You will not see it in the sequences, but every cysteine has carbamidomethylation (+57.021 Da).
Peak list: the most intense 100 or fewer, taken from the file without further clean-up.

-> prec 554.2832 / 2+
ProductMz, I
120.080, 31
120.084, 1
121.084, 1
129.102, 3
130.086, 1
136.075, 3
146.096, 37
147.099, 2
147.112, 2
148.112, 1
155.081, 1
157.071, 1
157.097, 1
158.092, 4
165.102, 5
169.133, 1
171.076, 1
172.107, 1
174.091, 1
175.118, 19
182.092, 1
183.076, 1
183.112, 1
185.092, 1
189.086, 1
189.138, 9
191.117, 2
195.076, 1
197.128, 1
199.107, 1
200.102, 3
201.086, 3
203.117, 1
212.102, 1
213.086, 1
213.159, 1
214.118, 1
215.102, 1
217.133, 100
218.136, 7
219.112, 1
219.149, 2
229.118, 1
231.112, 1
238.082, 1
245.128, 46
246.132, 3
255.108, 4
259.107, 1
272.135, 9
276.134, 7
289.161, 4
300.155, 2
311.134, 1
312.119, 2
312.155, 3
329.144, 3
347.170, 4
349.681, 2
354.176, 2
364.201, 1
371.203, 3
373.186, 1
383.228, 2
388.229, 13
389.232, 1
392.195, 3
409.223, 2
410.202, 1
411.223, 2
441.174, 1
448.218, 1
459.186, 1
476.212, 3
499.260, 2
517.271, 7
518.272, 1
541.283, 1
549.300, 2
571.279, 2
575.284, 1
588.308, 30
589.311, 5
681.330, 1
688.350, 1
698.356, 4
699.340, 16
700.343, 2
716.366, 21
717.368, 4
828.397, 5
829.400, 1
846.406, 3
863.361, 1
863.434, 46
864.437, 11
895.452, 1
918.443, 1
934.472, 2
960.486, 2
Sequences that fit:
1. [+26.0157]-FAFQAEVNR - good, 85%
2. another sequence or form - speculative, 15%
Theoretical neutral mass: 1106.5509 Da
Error: +0.9 ppm
Bonds covered: 8 of 8
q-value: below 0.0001
Protein's organism: Homo sapiens
Stretches of unproven order: none
Assignments: 120.080 (imm. F), 121.084 (imm. F iso1), 146.096 (a1), 147.099 (a1 iso1), 158.092 (y1-NH3), 172.107 (QA-CO internal), 174.091 (b1), 175.118 (y1), 183.076 (AE-H2O internal), 191.117 (AF-CO internal), 200.102 (QA internal), 201.086 (AE internal), 214.118 (VN internal), 217.133 (a2), 218.136 (a2 iso1), 219.112 (AF internal), 229.118 (EV internal), 245.128 (b2), 246.132 (b2 iso1), 272.135 (y2-NH3), 276.134 (FQ internal), 289.161 (y2), 300.155 (AEV internal), 311.134 (QAE-H2O internal), 329.144 (QAE internal), 347.170 (AFQ internal), 349.681 (y6-H2O++), 364.201 (a3), 371.203 (y3-NH3), 388.229 (y3), 389.232 (y3 iso1), 392.195 (b3), 476.212 (FQAE internal), 499.260 (y4-H2O), 517.271 (y4), 518.272 (y4 iso1), 571.279 (y5-NH3), 588.308 (y5), 589.311 (y5 iso1), 698.356 (y6-H2O), 699.340 (y6-NH3), 700.343 (y6-NH3 iso1), 716.366 (y6), 717.368 (y6 iso1), 846.406 (y7-NH3), 863.434 (y7), 864.437 (y7 iso1), 934.472 (y8)

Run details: Sample origin: Homo sapiens. Experimental condition: strain: OCI-AML5; material: cells. The digest was prepared with trypsin. Fragmentation: HCD; instrument: Q Exactive HF.